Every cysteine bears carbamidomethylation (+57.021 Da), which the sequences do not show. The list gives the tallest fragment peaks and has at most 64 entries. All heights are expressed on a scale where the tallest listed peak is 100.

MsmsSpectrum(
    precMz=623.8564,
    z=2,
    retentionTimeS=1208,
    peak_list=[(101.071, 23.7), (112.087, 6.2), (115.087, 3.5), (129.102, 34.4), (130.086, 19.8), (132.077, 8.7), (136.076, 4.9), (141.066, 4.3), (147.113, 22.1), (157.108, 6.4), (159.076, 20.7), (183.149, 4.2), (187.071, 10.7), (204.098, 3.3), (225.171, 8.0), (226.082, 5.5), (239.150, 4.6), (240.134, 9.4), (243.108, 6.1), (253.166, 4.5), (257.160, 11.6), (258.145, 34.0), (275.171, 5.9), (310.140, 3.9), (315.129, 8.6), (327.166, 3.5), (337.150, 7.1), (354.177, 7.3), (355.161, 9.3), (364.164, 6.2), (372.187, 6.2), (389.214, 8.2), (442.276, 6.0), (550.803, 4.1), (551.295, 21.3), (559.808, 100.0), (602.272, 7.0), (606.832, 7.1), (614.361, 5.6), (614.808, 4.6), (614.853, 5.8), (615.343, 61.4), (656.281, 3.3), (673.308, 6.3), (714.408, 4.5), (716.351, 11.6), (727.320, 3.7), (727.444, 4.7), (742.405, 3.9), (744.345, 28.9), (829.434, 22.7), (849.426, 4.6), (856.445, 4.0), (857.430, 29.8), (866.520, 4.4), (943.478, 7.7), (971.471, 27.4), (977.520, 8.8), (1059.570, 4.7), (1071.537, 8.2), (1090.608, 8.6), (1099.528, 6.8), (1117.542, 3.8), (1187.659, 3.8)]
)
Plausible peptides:
1) RLASSVLRCGK (very strong)
Molecular formula: C51H95N19O15S; Calculated monoisotopic mass: 1245.6976 Da; Error: +0.5 ppm; Backbone bonds with an ion: 6 of 10; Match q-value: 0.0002; Protein: Large ribosomal subunit protein eL19 (Rpl19, P84099); Protein positions: 9-19; Organism: Mus musculus; Precursor neutral mass: 1245.698 Da; Order not shown by the fragments: A3-V6, C9-G10
Fragment annotation:
immonium R-NH3: 112.087
y1-H2O+: 129.102
y1-NH3+: 130.086
y1+: 147.113
b2-NH3+: 253.166
y3+: 364.164
b8++: 442.276
b10++: 550.803
b6+: 614.361
p-H2O++: 614.853
p-NH3++: 615.343
b7+: 727.444
b8-NH3+: 866.520
y9+: 977.520
y10+: 1090.608
Likely interfering peptide: DAQMRAAINQK [z=2] - b2+ 187.071, y2+ 275.171, b3+ 315.129, y3+ 389.214, b5+ 602.272, b6+ 673.308, b7+ 744.345, b8+ 857.430, b9+ 971.471, y9+ 1059.570, b10+ 1099.528

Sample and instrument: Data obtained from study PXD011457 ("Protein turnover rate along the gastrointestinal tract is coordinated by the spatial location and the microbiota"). The sample comes from Mus musculus. The study measures protein turnover and expression of intestinal epithelial cell proteins in mice by in vivo stable isotope labelling over time. Five intestinal segments are compared, and germ-free mice are compared with conventionally raised mice. Recorded for this sample: fraction: SAX fraction pH 11. Digestion enzyme: trypsin. Fragmentation technique: HCD.